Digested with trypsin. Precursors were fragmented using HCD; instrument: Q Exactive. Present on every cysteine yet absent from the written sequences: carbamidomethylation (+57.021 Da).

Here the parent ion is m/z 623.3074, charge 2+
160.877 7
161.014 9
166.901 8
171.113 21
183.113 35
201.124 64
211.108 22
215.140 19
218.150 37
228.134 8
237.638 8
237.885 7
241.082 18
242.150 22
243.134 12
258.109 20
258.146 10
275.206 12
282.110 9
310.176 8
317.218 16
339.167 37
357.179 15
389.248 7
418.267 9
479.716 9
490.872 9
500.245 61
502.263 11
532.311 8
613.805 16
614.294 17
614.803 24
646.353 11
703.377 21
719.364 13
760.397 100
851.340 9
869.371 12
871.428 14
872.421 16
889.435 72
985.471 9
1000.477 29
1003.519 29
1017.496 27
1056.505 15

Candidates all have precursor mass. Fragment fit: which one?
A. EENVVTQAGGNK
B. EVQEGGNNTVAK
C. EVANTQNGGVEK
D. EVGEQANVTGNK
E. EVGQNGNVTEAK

B, EVQEGGNNTVAK. b and y ions matched to peaks: 2 for A, 10 for B, 1 for C, 3 for D and 2 for E.

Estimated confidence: 99%
What each peak is: internal-VA (171.113) | a2 (201.124) | b2-H2O (211.108) | y2 (218.150) | internal-VQ (228.134) | internal-QE (258.109) | y3 (317.218) | b3-H2O (339.167) | b3 (357.179) | y4 (418.267) | y10-H2O++ (500.245) | y5 (532.311) | precursor-H2O++ (614.294) | precursor-NH3++ (614.803) | y6 (646.353) | y7 (703.377) | y8 (760.397) | y9-H2O (871.428) | y9-NH3 (872.421) | y9 (889.435) | y10-NH3 (1000.477) | y10 (1017.496)